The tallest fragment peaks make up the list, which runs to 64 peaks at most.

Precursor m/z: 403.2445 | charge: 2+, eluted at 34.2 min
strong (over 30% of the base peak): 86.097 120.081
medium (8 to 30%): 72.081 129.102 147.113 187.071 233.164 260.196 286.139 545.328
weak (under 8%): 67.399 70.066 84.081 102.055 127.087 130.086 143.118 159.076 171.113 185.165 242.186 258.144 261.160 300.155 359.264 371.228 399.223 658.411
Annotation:
72.081: imm. V
84.081: imm. K-NH3
86.097: imm. L/I
102.055: imm. E
120.081: imm. F
129.102: y1-H2O
130.086: y1-NH3
143.118: int LG-CO
147.113: y1
159.076: int GE-CO
171.113: int LG
187.071: int GE
233.164: a2
242.186: y2-H2O
260.196: y2
261.160: b2
286.139: int GEV
300.155: int LGE
359.264: y3
399.223: int LGEV
545.328: y5
658.411: y6
Top candidate: FLGEVLK (confidence 99%)
Chemical formula: C39H64N8O10
Monoisotopic mass: 804.4745 Da
Explained intensity: 96%
Cleavages seen: 5 of 6
Precursor neutral mass: 804.474 Da
Order taken from the database: G3-E4

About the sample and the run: Proteins were proteolysed with trypsin. Fragment ions were generated by HCD.